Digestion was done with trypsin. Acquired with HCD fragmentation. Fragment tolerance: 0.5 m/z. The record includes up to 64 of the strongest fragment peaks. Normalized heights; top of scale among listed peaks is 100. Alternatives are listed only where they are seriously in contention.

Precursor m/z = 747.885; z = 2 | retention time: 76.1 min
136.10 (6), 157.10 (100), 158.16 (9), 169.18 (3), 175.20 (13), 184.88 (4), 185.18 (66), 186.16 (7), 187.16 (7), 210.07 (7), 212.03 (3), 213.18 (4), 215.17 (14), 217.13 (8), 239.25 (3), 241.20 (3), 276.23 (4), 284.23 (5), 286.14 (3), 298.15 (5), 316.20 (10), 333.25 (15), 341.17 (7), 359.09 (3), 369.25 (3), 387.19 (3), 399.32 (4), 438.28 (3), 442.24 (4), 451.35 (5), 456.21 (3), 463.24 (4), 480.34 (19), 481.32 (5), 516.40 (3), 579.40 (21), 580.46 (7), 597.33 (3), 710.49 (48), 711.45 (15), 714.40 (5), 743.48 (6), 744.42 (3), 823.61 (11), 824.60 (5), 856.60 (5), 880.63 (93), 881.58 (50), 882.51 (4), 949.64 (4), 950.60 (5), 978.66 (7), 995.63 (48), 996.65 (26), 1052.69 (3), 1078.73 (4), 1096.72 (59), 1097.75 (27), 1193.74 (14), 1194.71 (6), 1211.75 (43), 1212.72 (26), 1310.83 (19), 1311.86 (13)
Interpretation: AIVDTN(deam)GIMVFGTR (prob. 95%)
Elemental formula: C65H107N17O21S
Share of listed intensity explained: 82%
Cleavages seen: 12 of 13
Precursor neutral mass: 1493.755 Da
Annotation:
- 157.10: a2 or y1-H2O
- 175.20: y1
- 185.18: b2
- 276.23: y2
- 284.23: b3
- 316.20: y3-NH3
- 333.25: y3
- 399.32: b4
- 480.34: y4
- 481.32: y4 M+1
- 579.40: y5
- 580.46: y5 M+1
- 710.49: y6
- 711.45: y6 M+1
- 823.61: y7
- 824.60: y7 M+1
- 880.63: y8
- 881.58: y8 M+1
- 978.66: y9-NH3
- 995.63: y9
- 996.65: y9 M+1
- 1078.73: y10-H2O
- 1096.72: y10
- 1097.75: y10 M+1
- 1193.74: y11-H2O
- 1211.75: y11
- 1212.72: y11 M+1
- 1310.83: y12
- 1311.86: y12 M+1